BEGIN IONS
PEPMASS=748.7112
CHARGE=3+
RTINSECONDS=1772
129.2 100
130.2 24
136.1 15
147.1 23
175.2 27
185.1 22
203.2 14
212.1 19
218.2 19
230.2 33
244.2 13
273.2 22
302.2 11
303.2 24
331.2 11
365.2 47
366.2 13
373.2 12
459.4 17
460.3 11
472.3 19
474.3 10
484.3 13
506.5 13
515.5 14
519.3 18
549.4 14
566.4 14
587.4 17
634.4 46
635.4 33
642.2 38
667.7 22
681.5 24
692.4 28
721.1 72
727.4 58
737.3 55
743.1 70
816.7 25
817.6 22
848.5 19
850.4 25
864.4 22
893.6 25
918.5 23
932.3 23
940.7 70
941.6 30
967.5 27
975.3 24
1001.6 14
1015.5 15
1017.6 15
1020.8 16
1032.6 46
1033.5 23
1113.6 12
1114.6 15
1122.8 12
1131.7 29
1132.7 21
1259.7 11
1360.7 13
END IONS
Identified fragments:
147.1	y1+ +K
218.2	y2+ +A
331.2	y3+ +L
459.4	y5+ +GA
587.4	y6+ +K
918.5	y9+ +SED
1032.6	y10+ +N
1131.7	y11+ +V
566.4	y11++
1259.7	y12+ +Q
1360.7	y13+ +T
940.7	y18++
230.2	b2+ +KT
365.2	b3+ +C[Dioxidation]
737.3	b7+
893.6	b16++
129.2	y1-H2O+
1015.5	y10-NH3+
1114.6	y11-NH3+
212.1	b2-H2O+
967.5	b9-H2O+
1113.6	b10+ or y11-H2O+
743.1	prec-H2O+++
366.2	b3+ isotope
1033.5	y10+ isotope
1132.7	y11+ isotope
Peptide call: KTC[Dioxidation]TTVAFTQVNSEDKGALAK
Confidence: 85%
Elemental formula: C94H158N26O35S
Calculated monoisotopic mass: 2243.1104 Da
Precursor error: +0.6 ppm
Source protein: Large ribosomal subunit protein eL8 (Rpl7a, P12970)
Protein's organism: Mus musculus
Measured neutral mass: 2243.112 Da

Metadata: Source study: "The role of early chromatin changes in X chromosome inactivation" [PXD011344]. Biological source: Mus musculus. The sample: strain: TX1072 female embryonic stem cell line or derived clone; material: embryonic stem cell nuclear extract; extract: anti-FLAG immunoprecipitation, on-bead digest. Proteolytic enzyme: trypsin. MS2 spectra: HCD, acquired on Orbitrap Fusion. MS2 resolution: low (0.5 m/z tolerance).